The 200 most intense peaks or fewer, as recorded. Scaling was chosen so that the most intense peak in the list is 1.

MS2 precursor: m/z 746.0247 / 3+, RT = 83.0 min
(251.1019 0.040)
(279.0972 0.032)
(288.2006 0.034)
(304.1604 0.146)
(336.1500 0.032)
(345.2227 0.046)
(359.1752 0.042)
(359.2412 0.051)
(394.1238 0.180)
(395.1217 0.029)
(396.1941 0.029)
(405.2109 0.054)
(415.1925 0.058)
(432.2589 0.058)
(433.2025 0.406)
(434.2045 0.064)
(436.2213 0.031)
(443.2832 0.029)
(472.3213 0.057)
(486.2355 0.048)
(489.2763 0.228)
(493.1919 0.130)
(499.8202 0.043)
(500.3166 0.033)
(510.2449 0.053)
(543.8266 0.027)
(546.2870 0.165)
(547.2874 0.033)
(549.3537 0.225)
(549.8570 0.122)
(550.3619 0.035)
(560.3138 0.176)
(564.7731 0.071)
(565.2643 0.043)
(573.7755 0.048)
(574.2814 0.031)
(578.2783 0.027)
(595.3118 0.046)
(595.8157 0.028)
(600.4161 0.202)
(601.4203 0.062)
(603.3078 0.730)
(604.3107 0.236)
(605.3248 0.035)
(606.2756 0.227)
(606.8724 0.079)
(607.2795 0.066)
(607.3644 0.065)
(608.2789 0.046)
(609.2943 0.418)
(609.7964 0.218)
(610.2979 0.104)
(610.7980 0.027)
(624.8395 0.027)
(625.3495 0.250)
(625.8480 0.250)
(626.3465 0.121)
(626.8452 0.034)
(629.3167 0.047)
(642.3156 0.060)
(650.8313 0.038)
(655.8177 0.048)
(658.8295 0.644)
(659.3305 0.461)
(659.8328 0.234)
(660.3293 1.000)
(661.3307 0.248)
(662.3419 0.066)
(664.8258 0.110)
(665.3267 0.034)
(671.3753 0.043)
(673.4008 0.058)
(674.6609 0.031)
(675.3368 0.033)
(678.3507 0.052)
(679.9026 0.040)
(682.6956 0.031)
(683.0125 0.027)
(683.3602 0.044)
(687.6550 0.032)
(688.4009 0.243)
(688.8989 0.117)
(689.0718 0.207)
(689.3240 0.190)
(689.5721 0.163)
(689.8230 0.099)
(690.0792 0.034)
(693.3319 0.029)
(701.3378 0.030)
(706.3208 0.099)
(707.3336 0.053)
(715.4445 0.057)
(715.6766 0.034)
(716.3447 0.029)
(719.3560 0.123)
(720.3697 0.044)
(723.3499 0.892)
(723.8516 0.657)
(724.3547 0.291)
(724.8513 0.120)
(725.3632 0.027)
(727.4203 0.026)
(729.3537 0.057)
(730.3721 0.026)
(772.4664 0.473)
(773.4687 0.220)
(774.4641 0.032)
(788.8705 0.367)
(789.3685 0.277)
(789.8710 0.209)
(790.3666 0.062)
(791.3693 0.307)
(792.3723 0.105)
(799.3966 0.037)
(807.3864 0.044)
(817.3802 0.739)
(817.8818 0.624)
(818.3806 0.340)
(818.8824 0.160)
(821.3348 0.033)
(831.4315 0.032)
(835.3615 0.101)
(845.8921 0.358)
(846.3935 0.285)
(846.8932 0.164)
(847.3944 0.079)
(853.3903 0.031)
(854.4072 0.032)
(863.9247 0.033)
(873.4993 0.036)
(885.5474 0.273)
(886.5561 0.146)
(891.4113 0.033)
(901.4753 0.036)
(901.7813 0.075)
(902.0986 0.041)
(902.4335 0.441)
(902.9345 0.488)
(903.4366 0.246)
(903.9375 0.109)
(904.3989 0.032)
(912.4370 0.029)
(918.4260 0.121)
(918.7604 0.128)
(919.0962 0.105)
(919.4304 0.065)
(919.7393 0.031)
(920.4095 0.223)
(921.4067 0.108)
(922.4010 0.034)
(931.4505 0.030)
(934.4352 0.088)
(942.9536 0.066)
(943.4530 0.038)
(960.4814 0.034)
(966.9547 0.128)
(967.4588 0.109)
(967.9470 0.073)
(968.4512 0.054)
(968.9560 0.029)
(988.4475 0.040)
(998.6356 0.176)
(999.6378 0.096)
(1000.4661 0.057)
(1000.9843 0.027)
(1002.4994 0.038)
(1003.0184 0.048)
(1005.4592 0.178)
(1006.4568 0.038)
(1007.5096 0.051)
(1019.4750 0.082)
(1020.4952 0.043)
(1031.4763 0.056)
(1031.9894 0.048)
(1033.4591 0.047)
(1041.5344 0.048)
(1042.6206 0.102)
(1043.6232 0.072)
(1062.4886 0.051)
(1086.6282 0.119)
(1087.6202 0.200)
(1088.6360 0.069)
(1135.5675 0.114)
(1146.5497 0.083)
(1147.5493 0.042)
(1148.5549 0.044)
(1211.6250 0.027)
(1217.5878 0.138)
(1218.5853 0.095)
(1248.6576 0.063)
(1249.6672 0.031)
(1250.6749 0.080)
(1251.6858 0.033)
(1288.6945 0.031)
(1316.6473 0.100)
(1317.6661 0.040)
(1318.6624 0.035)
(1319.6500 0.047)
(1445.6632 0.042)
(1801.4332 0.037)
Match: MPSAVGYQ[Deamidated]PTLAVEMGGLQ[Deamidated]ER
Confidence in the match: very strong
Competing matches: none
Molecular formula: C96H154N24O33S2 | Calculated monoisotopic mass: 2235.0552 Da | Backbone bonds with an ion: 13 of 20 | Measured neutral mass: 2235.052 Da | Order taken from the database: M1-V5, G6-Y7, P9-T10, E20-R21
Ions assigned:
* 660.33 = y6
* 603.31 = y5
* 433.20 = y3
* 791.37 = y7
* 661.33 = y6 isotope
* 604.31 = y5 isotope
* 920.41 = y8
* 546.29 = y4
* 304.16 = y2
* 1217.59 = b12
* 921.41 = y8 isotope
* 792.37 = y7 isotope
* 835.36 = b8
* 1316.65 = b13
* 706.32 = b7
* 1218.59 = b12 isotope
* 1146.55 = b11
* 1019.48 = y9
* 434.20 = y3 isotope
* 642.32 = y6-H2O
* 415.19 = y3-H2O
* 510.24 = y9++
* 486.24 = b5
* 1033.46 = b10
* 1148.55 = b11 2nd isotope
* 1147.55 = b11 isotope
* 359.18 = MGGL internal
* 547.29 = y4 isotope

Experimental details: Enzyme used for proteolysis: trypsin. MS instrument: LTQ Orbitrap Velos | fragmentation: CID.